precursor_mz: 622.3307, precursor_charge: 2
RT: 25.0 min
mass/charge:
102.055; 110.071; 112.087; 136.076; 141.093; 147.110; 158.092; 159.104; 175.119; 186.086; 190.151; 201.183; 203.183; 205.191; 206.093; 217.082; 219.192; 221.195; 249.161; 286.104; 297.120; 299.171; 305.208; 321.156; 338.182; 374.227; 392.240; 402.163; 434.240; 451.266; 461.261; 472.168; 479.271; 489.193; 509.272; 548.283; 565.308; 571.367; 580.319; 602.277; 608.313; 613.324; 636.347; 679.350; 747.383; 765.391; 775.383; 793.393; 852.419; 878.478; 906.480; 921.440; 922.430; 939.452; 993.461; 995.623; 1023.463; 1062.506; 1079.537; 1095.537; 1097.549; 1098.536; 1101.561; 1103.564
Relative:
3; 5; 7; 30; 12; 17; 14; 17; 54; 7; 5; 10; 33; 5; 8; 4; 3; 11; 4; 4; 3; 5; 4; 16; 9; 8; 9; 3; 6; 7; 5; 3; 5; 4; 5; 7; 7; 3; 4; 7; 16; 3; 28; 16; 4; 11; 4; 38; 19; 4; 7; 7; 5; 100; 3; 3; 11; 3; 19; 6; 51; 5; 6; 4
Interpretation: (itraq8)-SSEANLYR - 99%
Elemental formula: C46[13C]7H86N15[15N]O18
Calculated mass: 1242.6511 Da
Error: -3.4 ppm
Explained intensity: 47%
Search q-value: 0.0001
Neutral mass: 1242.647 Da
Order taken from the database: none
Annotated peaks: 102.055 is imm(E), 112.087 is imm(R-NH3), 136.076 is imm(Y), 158.092 is y1-NH3, 175.119 is y1, 186.086 is int AN, 217.082 is int SE, 299.171 is int ANL, 321.156 is y2-NH3, 338.182 is y2, 392.240 is b1, 402.163 is int SEAN, 434.240 is y3-NH3, 451.266 is y3, 461.261 is b2-H2O, 479.271 is b2, 548.283 is y4-NH3, 565.308 is y4, 580.319 is a3, 608.313 is b3, 613.324 is parent-H2O^2, 636.347 is y5, 679.350 is b4, 747.383 is y6-H2O, 765.391 is y6, 775.383 is b5-H2O, 793.393 is b5, 852.419 is y7, 906.480 is b6

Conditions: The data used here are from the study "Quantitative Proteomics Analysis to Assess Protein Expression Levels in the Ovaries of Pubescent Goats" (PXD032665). Sample: Capra hircus. Experimental condition: strain: Anhui white goat; material: ovary; itraq mix: prepubertal and pubertal ovaries. The proteins underwent trypsin digestion. The instrument in this experiment was Q Exactive HF.